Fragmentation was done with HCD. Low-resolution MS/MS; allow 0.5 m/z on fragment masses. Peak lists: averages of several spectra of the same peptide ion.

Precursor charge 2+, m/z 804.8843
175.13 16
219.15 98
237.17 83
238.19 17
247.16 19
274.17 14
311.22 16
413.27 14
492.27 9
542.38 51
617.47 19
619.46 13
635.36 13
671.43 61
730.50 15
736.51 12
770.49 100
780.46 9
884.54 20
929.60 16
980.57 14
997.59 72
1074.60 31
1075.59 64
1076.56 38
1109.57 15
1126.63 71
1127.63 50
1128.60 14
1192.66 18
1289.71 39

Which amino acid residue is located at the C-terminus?
K = lysine.

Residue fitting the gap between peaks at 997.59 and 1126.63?
The step is 129.04; glutamate (E) has residue mass 129.04 and matches it.

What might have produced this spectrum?
FATYENIVEMTYK
Probability correct: 0.99

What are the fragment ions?
542.38 -> y4+, 671.43 -> y5+, 770.49 -> y6+, 997.59 -> y8+, 1126.63 -> y9+, 1289.71 -> y10+, 219.15 -> b2+, 980.57 -> y8-NH3+, 1109.57 -> y9-NH3+, 1127.63 -> y9+ isotope

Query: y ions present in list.
y4, y5, y6, y8, y9 and y10.